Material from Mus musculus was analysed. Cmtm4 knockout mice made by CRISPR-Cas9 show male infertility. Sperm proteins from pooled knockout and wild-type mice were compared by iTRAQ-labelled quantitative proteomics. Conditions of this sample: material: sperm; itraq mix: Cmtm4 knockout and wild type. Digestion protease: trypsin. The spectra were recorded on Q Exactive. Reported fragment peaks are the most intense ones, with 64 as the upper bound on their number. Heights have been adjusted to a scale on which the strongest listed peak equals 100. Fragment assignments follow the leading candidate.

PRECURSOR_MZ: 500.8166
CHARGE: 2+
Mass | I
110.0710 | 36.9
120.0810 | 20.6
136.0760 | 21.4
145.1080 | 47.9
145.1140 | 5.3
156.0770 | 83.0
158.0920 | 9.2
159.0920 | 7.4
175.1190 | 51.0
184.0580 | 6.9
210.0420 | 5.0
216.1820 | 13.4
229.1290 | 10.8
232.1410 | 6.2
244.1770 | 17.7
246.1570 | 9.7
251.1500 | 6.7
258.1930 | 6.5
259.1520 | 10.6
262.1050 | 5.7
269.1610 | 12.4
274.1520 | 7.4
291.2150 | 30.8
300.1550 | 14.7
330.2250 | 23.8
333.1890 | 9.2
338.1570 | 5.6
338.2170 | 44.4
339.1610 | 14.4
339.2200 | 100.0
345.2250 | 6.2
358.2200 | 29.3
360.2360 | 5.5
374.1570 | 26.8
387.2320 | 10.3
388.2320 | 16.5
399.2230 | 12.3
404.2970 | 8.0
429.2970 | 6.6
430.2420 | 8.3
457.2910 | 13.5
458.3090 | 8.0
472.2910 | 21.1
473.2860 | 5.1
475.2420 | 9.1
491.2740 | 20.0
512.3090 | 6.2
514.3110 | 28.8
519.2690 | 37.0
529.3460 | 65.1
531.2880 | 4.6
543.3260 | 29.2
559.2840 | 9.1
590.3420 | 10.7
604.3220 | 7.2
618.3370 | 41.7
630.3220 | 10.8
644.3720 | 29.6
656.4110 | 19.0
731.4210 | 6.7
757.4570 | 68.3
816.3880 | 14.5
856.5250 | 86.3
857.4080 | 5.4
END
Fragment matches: [(145.1080, "tag ion"), (158.0920, "y1-NH3"), (175.1190, "y1"), (216.1820, "a1"), (229.1290, "y2-NH3"), (244.1770, "b1"), (246.1570, "y2"), (300.1550, "LDA internal"), (345.2250, "y3"), (399.2230, "DALV internal"), (458.3090, "y4"), (472.2910, "b3"), (529.3460, "y5"), (543.3260, "b4"), (644.3720, "y6"), (656.4110, "b5"), (757.4570, "y7")]
Ranking:
1) (itraq4)-VLDALVAR | very strong, 99%
Elemental formula: C42[13C]3H81N12[15N]O12 | Theoretical neutral mass: 999.6199 Da | Error: -1.2 ppm | Share of listed intensity explained: 33% | Bonds covered: 7 of 7 | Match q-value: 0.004 | Taxon: Mus musculus | Measured neutral mass: 999.619 Da